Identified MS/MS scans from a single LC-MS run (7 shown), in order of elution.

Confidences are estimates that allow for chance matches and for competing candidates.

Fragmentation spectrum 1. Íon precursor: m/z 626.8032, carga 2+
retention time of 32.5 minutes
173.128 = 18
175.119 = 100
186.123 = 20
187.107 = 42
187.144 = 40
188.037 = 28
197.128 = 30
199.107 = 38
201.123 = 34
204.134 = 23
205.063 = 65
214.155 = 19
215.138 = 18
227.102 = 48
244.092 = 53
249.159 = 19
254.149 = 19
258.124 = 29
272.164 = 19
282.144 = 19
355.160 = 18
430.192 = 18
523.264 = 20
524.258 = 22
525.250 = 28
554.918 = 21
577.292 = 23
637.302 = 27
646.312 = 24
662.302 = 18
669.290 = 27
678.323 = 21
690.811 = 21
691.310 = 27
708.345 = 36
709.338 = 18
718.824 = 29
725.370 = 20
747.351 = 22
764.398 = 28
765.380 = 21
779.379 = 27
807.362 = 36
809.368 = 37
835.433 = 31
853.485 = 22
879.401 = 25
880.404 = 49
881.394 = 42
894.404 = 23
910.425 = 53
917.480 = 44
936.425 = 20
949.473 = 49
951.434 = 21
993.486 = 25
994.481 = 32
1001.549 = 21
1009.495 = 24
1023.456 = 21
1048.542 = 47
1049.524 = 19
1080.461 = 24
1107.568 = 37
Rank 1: GM(+15.99)VNADAFNAVK
Confidence: strong
Chemical formula: C53H85N15O18S; Precursor error: +0.1 ppm; Measured neutral mass: 1251.592 Da
Peak annotations: b2 205.063, y7 764.398, y8 835.433, y9 949.473, y10 1048.542

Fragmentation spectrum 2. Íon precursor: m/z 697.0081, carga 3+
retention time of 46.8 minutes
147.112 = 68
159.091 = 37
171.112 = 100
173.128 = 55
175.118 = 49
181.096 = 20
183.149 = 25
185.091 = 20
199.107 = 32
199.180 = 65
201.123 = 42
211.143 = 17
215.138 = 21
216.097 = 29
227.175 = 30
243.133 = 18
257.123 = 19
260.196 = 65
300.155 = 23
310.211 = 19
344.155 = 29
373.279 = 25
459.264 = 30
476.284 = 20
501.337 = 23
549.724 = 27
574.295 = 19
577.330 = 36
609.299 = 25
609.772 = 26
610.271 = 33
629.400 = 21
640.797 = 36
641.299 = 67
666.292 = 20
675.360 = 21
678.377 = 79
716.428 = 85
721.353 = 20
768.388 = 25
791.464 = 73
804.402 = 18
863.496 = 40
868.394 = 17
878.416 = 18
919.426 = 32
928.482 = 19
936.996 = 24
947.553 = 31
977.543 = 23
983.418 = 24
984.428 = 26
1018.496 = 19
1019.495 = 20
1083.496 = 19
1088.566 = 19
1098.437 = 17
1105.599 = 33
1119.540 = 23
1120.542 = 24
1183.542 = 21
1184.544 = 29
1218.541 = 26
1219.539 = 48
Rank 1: LITVLSDEPEDSDWKGER
Confidence: strong
Chemical formula: C90H141N23O34; Precursor error: +0.6 ppm; Measured neutral mass: 2088.002 Da
Peak annotations: imm(W) 159.091, y1 175.118, y3 2+ 181.096, a2 199.180, b2 227.175, b3-H2O 310.211, y3-NH3 344.155, y10 2+ 609.772, y10 2+ 13C 610.271, y5 675.360, y10 1218.541

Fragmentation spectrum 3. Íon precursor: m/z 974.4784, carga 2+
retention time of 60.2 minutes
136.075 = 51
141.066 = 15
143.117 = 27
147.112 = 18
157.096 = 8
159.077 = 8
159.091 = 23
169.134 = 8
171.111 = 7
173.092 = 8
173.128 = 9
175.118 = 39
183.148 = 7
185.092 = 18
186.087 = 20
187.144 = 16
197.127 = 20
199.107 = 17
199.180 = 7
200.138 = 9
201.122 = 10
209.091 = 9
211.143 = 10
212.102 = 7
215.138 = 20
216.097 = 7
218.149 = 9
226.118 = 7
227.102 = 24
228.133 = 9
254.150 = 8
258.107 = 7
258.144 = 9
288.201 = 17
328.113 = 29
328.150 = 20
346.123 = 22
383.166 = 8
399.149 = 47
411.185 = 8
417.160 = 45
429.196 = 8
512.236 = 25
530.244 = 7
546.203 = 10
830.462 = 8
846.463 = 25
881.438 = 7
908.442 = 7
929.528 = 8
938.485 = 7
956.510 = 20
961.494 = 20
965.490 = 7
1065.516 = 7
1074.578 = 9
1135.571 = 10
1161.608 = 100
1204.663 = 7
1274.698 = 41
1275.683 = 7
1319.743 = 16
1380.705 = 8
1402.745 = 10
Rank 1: (+42.01)-SDTAEQISIDDVSKELR
Confidence: very strong
Chemical formula: C80H134N22O34; Precursor error: -0.5 ppm; Measured neutral mass: 1946.942 Da
Peak annotations: internal TA 173.092, internal IS-CO 173.128, y1 175.118, internal IS 201.122, internal EQ 258.107, internal KE 258.144, y2 288.201, b3-H2O 328.113, b3 346.123, b4-H2O 399.149, b4 417.160, b5 546.203, y7 846.463, y8 961.494, y9 1074.578, y10 1161.608, y11 1274.698, y12 1402.745

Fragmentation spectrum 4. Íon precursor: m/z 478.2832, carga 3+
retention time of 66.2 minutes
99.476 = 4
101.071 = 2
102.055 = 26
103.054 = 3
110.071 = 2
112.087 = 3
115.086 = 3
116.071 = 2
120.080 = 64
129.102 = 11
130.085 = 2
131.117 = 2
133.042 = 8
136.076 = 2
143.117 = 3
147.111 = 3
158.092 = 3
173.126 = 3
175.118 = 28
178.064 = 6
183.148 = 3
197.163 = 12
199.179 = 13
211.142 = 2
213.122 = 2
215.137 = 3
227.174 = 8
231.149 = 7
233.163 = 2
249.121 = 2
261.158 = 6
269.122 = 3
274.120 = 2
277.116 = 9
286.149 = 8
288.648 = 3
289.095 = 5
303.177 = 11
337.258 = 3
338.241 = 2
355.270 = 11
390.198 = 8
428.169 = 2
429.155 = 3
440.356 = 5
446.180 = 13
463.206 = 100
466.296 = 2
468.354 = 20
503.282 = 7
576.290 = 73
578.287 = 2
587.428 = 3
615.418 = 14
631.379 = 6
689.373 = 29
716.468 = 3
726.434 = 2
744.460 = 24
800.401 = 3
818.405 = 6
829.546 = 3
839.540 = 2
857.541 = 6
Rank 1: KLLLFELIC(+57.02)QR
Confidence: very strong
Chemical formula: C66H113N17O16S; Precursor error: +0.4 ppm; Measured neutral mass: 1431.828 Da
Peak annotations: imm(Q) 101.071, imm(E) 102.055, imm(R-NH3) 112.087, imm(F) 120.080, imm(C(cam)) 133.042, y1-NH3 158.092, y1 175.118, internal LL-CO 199.179, internal LL 227.174, internal LF-CO 233.163, internal FE-CO 249.121, internal LF 261.158, internal IC(+57.02) 274.120, internal FE 277.116, y2-NH3 286.149, y4 2+ 288.648, internal C(+57.02)Q 289.095, y2 303.177, b3-H2O 337.258, b3-NH3 338.241, b3 355.270, internal LFE 390.198, a4 440.356, y3-NH3 446.180, y3 463.206, b4 468.354, internal LLFE 503.282, y4 576.290, a5 587.428, b5 615.418, y5 689.373, a6 716.468, b6 744.460, y6-H2O 800.401, y6 818.405, a7 829.546, b7-H2O 839.540, b7 857.541

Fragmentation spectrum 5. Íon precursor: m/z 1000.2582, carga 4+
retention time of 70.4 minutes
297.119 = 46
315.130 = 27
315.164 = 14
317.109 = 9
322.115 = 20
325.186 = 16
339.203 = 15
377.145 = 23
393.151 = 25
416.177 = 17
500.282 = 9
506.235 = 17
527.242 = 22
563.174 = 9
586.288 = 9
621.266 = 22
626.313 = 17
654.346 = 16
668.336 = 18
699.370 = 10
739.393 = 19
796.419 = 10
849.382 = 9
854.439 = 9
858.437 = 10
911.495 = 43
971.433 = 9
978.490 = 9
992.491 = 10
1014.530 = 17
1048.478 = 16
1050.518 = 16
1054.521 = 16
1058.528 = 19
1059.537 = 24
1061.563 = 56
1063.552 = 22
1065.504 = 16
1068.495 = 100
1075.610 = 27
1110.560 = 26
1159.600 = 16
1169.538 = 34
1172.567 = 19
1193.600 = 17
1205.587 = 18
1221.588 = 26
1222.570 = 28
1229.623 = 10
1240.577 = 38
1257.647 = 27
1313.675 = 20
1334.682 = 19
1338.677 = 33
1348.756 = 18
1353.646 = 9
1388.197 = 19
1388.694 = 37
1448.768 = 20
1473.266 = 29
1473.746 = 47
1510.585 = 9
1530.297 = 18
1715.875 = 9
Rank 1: EGQPISGGDVIGIVYENELIDSHKIIC(+57.02)PPNVYGTVSK
Confidence: strong
Chemical formula: C177H281N45O58S; Precursor error: -2.6 ppm; Measured neutral mass: 3997.004 Da
Peak annotations: b3-H2O 297.119, b3 315.130, internal ISGG 315.164, internal SGGD 317.109, internal QPI 339.203, y6 654.346, y18 2+ 1014.530, y10 1061.563, b12 1110.560, y11 1221.588, y12 1334.682, y23 2+ 1338.677, y24 2+ 1388.197, y24 2+ 13C 1388.694, y26 2+ 1473.266

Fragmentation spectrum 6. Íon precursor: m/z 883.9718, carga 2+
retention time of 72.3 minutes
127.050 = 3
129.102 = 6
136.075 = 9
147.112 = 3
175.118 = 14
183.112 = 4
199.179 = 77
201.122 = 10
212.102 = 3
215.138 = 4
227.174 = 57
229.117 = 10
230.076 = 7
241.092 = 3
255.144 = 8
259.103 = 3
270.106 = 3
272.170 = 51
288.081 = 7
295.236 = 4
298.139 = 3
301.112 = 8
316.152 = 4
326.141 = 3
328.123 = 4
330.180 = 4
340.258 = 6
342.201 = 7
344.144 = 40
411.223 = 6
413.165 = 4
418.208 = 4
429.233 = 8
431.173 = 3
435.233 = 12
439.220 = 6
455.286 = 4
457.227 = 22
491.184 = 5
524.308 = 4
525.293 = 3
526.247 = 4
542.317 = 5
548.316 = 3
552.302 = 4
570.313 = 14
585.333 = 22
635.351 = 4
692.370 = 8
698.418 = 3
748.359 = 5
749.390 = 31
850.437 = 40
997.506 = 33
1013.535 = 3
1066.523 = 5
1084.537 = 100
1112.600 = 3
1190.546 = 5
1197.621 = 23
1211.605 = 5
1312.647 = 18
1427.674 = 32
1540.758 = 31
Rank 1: LILDDISFTGGSIYPR
Confidence: very strong
Chemical formula: C81H127N19O25; Precursor error: +2.3 ppm; Measured neutral mass: 1765.929 Da
Peak annotations: imm(Y) 136.075, y1 175.118, internal IS-H2O 183.112, a2 199.179, internal IS 201.122, b2 227.174, internal LD 229.117, y2-NH3 255.144, y2 272.170, b3 340.258, internal ILD 342.201, internal LDD 344.144, y3-NH3 418.208, internal DDIS 431.173, y3 435.233, b4 455.286, internal ILDD 457.227, a5 542.317, y4 548.316, b5-H2O 552.302, b5 570.313, y5 635.351, y6 692.370, y7 749.390, y8 850.437, y9 997.506, y10-H2O 1066.523, y10 1084.537, y11 1197.621, y12 1312.647, y13 1427.674, y14 1540.758

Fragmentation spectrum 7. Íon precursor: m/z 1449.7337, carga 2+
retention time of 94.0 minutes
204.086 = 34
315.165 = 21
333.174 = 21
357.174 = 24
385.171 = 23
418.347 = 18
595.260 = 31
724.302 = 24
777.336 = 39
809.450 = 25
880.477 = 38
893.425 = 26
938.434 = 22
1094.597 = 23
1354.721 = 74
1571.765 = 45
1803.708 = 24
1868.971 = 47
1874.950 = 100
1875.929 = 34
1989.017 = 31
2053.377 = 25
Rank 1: QEVGPETAVLGFVGC(+57.02)PYTLATYIVEGK
Confidence: strong
Chemical formula: C132H204N30O41S; Precursor error: +0.3 ppm; Measured neutral mass: 2897.453 Da
Peak annotations: y3-H2O 315.165, y3 333.174, b3 357.174, internal GPET 385.171, b7-NH3 724.302, y7 809.450, y8 880.477, b9-H2O 893.425, y10 1094.597, y12 1354.721, y14 1571.765, y17 1874.950

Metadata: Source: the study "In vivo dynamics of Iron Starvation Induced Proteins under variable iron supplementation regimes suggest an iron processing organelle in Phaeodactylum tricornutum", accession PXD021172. Organism: Phaeodactylum tricornutum. Conditions of this sample: material: cells. Digestion enzyme: trypsin. Acquired on Q Exactive Plus.